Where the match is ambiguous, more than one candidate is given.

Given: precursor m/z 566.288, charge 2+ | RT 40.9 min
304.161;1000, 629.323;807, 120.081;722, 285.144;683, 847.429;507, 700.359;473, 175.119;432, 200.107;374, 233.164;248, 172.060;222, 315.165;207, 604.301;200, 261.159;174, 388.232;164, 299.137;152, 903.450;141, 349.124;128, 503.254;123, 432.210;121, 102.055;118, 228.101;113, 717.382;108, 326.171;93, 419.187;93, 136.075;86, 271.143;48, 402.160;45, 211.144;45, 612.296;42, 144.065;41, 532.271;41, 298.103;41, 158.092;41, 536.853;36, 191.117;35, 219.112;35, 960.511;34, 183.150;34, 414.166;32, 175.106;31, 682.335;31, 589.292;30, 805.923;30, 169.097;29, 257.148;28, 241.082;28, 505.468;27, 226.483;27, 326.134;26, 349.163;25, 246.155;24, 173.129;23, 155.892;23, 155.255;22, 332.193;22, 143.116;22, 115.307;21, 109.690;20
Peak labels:
ion	m/z
y1	175.119
y2	304.161
y3	419.187
y4	532.271
y5	629.323
y5++	315.165
y6	700.359
y7	847.429
y8	960.511
b1	172.060
b2	285.144
b3	432.210
y1-NH3	158.092
y3-NH3	402.160
y5-NH3	612.296
a1	144.065
a2	257.148
int AP	169.097
int PL-CO	183.150
int FA-CO	191.117
int PL	211.144
int FA	219.112
int IF-CO	233.164
int IF	261.159
int PLD	326.171
int IFA	332.193
immonium E	102.055
immonium F	120.081
Top hit: (ac)-EIFAPLDER
P(correct): 0.99
Could also be: none close
Mods: acetylation on the N-terminus | Molecular formula: C51H78N12O17 | Theoretical neutral mass: 1130.5608 Da | Cleavages seen: 8 of 8 | Source protein: Syntaxin-binding protein 6 (STXBP6, Q8NFX7) | Position in protein: 10-18 | Neutral mass: 1130.561 Da

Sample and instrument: Origin (species): Homo sapiens. Sample conditions: run type: fraction series; material: post-mortem brain tissue; clinical group: dementia; fraction: ERLIC fraction 12. Protease: trypsin. The fragments were produced by HCD.